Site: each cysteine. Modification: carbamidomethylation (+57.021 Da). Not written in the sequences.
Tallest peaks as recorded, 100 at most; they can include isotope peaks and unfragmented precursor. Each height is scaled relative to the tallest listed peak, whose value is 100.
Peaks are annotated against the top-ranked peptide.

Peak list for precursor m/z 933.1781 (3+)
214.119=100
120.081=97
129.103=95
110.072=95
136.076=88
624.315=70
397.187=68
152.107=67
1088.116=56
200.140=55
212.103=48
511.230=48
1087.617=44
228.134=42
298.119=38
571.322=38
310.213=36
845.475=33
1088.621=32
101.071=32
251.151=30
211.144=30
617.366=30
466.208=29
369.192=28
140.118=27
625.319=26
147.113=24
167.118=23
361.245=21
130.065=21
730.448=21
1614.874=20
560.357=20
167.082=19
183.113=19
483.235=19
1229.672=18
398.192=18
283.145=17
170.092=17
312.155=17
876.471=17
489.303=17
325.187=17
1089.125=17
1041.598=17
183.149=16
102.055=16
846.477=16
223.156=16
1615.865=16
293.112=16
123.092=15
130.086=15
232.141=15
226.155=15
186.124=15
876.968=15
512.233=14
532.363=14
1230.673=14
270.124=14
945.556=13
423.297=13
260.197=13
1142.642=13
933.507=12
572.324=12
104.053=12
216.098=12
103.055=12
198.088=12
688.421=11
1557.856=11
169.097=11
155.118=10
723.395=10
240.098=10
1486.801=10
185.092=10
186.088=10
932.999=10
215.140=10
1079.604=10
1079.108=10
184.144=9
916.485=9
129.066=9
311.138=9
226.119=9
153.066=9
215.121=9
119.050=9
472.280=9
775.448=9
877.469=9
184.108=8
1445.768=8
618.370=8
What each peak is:
  101.071 Imm-Q
  110.072 Imm-H
  129.103 y1-H2O
  130.086 y1-NH3
  147.113 y1
  198.088 internal GAS-H2O
  216.098 internal GAS
  260.197 y2
  270.124 a2
  298.119 b2
  310.213 internal PLV
  325.187 internal NLP
  361.245 y3
  369.192 a3
  397.187 b3
  398.192 b3 M+1
  423.297 internal LPLV
  472.280 y4-NH3
  483.235 a4
  489.303 y4
  511.230 b4
  512.233 b4 M+1
  560.357 internal PLVLH
  617.366 y5
  618.370 y5 M+1
  624.315 b5
  625.319 b5 M+1
  730.448 y6
  845.475 y7
  846.477 y7 M+1
  876.471 y16²⁺
  876.968 y16²⁺ M+1
  877.469 y16²⁺ M+2
  916.485 b8-NH3
  1041.598 y8
  1079.108 y20-NH3²⁺
  1079.604 y20-NH3²⁺ M+1
  1087.617 y20²⁺
  1088.116 y20²⁺ M+1
  1088.621 y20²⁺ M+2
  1089.125 y20²⁺ M+3
  1142.642 y9
  1229.672 y10
  1230.673 y10 M+1
  1486.801 y13
  1557.856 y14
  1614.874 y15
  1615.865 y15 M+1
Best hit: [-17.0265]-QWVNLPLVLHGASGLSTK[+68.0262]DIQQTIK 0.99
Modified residues: cyclisation to pyroglutamate on the N-terminus and crotonylation on K18
Calculated monoisotopic mass: 2796.5174 Da
Mass error: -1.8 ppm
Share of listed intensity explained: 51%
Taxon: Escherichia coli
Observed mass: 2796.512 Da
Residues whose order the peaks leave open: Q1-W2, P6-L9, S13-L15

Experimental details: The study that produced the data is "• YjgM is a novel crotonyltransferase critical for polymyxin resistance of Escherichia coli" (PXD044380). Origin (species): Escherichia coli. Sample conditions: material: whole-cell protein; genotype: wild type; extract: crotonyl-lysine peptide enrichment. Proteins were subjected to digestion with trypsin. Setup: Q Exactive, HCD.